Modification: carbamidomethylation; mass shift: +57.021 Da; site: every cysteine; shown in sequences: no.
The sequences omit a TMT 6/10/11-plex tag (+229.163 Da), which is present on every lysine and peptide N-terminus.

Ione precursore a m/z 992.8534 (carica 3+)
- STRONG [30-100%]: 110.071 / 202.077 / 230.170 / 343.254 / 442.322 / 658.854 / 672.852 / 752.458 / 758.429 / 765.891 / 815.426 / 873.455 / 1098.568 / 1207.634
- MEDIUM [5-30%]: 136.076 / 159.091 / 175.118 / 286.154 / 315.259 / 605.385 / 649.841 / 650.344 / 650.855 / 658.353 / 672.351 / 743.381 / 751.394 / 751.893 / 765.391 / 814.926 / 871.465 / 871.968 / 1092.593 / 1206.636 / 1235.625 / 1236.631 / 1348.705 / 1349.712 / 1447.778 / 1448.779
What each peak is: 110.071: imm(H), 136.076: imm(Y), 159.091: imm(W), 175.118: y_1, 230.170: tag ion, 286.154: y_2-17, 315.259: a_1, 343.254: b_1, 442.322: b_2, 605.385: b_3, 672.351: b_9^2, 752.458: b_4, 758.429: y_6, 765.391: b_10^2, 765.891: b_10^2 M+1, 814.926: b_11^2, 815.426: b_11^2 M+1, 871.465: b_12^2, 873.455: y_7, 1092.593: b_7, 1098.568: y_9, 1206.636: b_8, 1207.634: b_8 M+1, 1235.625: y_10, 1348.705: y_11, 1349.712: y_11 M+1, 1447.778: y_12, 1448.779: y_12 M+1
Proposed peptides:
  LVYFPNENHWVLHPQN[+0.9840]GLVWQR (confidence 0.98)
PTMs: deamidation on N16
Elemental formula: C138[13C]4H203N36[15N]O34
Calculated mass: 2975.5398 Da
Error: -0.5 ppm
Intensity explained: 72%
Precursor neutral mass: 2975.538 Da

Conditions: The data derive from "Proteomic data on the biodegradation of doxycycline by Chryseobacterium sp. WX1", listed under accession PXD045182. The material is from Chryseobacterium sp. P567. Sample conditions: strain: WX1; material: cells; time: 24 h; medium: doxycycline degradation medium. Protease used: trypsin. Acquired on Orbitrap Exploris 480 with HCD.